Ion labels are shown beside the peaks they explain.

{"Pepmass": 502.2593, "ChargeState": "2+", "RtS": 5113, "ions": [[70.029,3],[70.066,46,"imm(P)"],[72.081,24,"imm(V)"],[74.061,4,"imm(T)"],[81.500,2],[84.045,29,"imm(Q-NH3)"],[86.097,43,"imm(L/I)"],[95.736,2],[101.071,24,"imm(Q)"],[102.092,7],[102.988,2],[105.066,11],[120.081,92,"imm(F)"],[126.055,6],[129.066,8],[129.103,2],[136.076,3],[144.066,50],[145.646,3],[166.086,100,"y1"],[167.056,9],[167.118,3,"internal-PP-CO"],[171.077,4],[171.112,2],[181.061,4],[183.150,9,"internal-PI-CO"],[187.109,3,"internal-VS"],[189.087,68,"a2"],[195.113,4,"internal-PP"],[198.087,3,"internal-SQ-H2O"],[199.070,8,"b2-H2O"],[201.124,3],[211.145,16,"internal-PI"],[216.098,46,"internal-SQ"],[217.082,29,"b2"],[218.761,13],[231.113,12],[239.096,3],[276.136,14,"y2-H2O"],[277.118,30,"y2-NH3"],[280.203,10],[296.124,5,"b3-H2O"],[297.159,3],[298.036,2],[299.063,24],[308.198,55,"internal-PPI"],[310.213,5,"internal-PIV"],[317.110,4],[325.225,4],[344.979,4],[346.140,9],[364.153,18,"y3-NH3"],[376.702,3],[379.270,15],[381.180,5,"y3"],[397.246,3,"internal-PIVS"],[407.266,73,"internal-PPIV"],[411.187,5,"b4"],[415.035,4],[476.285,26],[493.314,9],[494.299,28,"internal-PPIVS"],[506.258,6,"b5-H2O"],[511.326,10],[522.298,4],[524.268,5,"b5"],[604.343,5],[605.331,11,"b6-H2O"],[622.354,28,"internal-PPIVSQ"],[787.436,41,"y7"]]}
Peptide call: DTPPIVSQF
Match probability: 98%
Mods: none
Monoisotopic mass: 1002.5022 Da
Mass error: +1.8 ppm
Intensity explained: 76%
Protein: Stromal interaction molecule 2 (STIM2, Q9P246)
Position in protein: 487-495
Observed mass: 1002.504 Da

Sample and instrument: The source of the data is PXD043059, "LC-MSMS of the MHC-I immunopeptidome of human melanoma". Sample organism: Homo sapiens. The study maps the MHC class I immunopeptidome of human melanoma to identify tumor antigens for immunotherapy. HLA class I-bound peptides were immunopurified and sequenced by LC-MS/MS, and the peptides were identified against sample-specific databases built from RNA-sequencing. The deposited runs come from several melanoma samples (cell lines or tumor tissues), each injected once or twice, with no treatment groups. Sample conditions: extract: MHC class I immunoprecipitated peptides. No protease was used to prepare these peptides. Measured on orbitrap.